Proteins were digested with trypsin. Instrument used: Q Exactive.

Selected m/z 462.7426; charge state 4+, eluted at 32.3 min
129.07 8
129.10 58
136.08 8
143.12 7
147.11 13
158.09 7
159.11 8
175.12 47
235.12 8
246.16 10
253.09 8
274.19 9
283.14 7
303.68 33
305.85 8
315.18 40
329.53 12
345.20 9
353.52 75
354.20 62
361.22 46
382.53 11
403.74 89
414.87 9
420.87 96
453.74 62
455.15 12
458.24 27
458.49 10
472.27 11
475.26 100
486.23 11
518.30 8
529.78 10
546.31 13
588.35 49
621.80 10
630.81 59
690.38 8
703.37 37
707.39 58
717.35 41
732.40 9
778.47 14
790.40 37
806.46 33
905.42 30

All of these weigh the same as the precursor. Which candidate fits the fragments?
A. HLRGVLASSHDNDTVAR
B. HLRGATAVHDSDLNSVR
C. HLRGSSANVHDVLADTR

Option: B; peptide: HLRGATAVHDSDLNSVR. A count of matched b and y ions gives 2 for A, 19 for B and 1 for C.

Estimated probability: 99%
Matched peaks:
- 175.12: y1
- 274.19: y2
- 361.22: y3
- 475.26: y4
- 588.35: y5
- 703.37: y6
- 790.40: y7
- 905.42: y8
- 707.39: b7
- 354.20: b7++
- 806.46: b8
- 403.74: b8++
- 472.27: b9++
- 315.18: b9+++
- 529.78: b10++
- 353.52: b10+++
- 382.53: b11+++
- 630.81: b12++
- 420.87: b12+++
- 158.09: y1-NH3
- 690.38: b7-NH3
- 345.20: b7-H2O++
- 621.80: b12-H2O++
- 778.47: a8
- 458.24: prec-H2O++++
- 458.49: prec-NH3++++
- 129.07: int(GA)
- 253.09: int(HD)
- 455.15: int(HDSD)